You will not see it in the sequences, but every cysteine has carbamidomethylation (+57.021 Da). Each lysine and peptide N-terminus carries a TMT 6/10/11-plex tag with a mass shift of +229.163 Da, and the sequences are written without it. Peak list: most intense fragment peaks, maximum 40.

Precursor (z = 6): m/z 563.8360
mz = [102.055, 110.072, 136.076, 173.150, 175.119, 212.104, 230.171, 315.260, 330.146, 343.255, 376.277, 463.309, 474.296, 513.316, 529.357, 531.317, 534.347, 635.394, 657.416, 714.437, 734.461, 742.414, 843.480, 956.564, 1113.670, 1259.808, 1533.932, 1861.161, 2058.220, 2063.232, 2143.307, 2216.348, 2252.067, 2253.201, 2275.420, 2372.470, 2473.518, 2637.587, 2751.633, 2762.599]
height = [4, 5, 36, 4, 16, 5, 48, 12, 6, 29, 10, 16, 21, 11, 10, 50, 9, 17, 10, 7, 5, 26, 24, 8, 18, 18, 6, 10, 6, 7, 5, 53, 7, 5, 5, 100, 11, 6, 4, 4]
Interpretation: IMGPNYTPGKKEDLYLKPIQR
Posterior probability: 99%
Runners-up: none close
Elemental formula: C144[13C]16H261N33[15N]4O39S
Error: +0.2 ppm
Bond coverage: 10 of 20
Source protein: Elongation factor 2 (EEF2, P13639)
Location: 429-449
Species: Homo sapiens
Order taken from the database: P4-N5, G9-D13, L14-K17, P18-Q20
Assignments:
2372.470 y14
531.317 b3
230.171 tag ion
136.076 imm(Y)
343.255 b1
742.414 b5
474.296 b2
1259.808 y8
1113.670 internal PGKKED
175.119 y1
315.260 a1
2473.518 y15
513.316 y4
212.104 internal PN
2275.420 y13
102.055 imm(E)

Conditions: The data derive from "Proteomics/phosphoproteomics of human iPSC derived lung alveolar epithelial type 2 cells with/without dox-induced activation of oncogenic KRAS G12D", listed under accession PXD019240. The sample material stems from Homo sapiens. Experimental condition: strain: iPSC line with NKX2-1 GFP and SFTPC tdTomato reporters; material: iPSC-derived alveolar epithelial type 2 cells; genotype: doxycycline-inducible KRAS G12D in AAVS1; extract: whole proteome; tmt mix: doxycycline vs vehicle. Peptides were generated by digestion with trypsin. The spectra were recorded on Q Exactive HF-X. Multiply charged fragments may be listed at their singly charged m/z, since the data were charge-deconvoluted.